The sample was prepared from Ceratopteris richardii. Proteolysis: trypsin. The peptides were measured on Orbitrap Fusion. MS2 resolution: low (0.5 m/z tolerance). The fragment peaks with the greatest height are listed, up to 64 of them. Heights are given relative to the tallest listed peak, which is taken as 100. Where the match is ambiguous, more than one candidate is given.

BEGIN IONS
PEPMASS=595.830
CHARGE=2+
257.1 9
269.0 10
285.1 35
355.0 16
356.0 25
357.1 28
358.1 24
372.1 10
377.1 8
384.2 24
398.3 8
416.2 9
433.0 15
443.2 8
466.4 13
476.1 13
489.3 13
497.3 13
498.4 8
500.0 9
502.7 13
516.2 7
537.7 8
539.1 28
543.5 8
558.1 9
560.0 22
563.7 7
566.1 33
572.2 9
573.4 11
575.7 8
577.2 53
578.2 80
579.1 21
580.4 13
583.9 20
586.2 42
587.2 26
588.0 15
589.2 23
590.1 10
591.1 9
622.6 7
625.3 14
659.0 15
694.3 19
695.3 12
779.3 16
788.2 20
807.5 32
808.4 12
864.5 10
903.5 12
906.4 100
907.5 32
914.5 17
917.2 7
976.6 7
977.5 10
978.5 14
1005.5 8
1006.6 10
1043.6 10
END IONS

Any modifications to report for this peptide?
No modifications to list.

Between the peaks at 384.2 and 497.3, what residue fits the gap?
The difference is 113.1, which corresponds to leucine or isoleucine (L/I), residue mass 113.1.

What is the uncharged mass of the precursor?
1189.645 Da, calculated as (m/z − 1.00728) × 2.

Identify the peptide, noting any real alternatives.
NAVVLQYDLR [high]

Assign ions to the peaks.
a3 (257.1) | b3 (285.1) | b4 (384.2) | b5 (497.3) | y4 (566.1) | b6 (625.3) | y5 (694.3) | y6 (807.5) | y6 isotope (808.4) | b8 (903.5) | y7 (906.4) | y7 isotope (907.5) | y8 (1005.5)

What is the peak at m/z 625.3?
m/z 625.3 is assigned as b6, that is, the first 6 residues (NAVVLQ), charge 1+.

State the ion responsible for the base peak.
Assignment for m/z 906.4: y7, i.e. the last 7 residues (VLQYDLR), charge 1+.

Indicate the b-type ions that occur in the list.
b3, b4, b5, b6 and b8.